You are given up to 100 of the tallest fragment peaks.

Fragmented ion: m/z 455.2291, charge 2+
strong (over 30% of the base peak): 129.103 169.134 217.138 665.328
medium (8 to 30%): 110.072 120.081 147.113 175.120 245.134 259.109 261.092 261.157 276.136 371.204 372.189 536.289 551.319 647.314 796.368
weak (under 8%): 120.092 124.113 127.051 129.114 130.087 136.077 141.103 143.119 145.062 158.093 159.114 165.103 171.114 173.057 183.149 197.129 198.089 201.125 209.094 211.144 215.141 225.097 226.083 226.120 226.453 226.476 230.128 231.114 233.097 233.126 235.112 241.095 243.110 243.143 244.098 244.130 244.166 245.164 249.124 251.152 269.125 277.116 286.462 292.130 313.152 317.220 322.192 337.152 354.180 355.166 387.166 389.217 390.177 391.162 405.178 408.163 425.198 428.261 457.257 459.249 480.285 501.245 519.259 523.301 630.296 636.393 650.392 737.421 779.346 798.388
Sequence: LMEFQNK (very strong, 99%)
Modifications: none
Formula: C40H64N10O12S
Intensity explained: 46%
Bonds covered: 6 of 6
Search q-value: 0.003
Precursor neutral mass: 908.444 Da
Peak assignments:
ion	m/z
a2	217.138
y1-H2O	129.103
y5	665.328
y2	261.157
y4	536.289
y6	796.368
F immonium	120.081
y1	147.113
y3-NH3	372.189
b2	245.134
y3-H2O	371.204
y5-H2O	647.314
int(EFQ-H2O)	387.166
y2-NH3	244.130
y1-NH3	130.087
y3	389.217
y4-NH3	519.259
int(MEF)	408.163
int(EFQ)	405.178
y6-NH3	779.346
y6-NH3^2	390.177

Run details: The protease here was trypsin. Fragment ions were generated by HCD.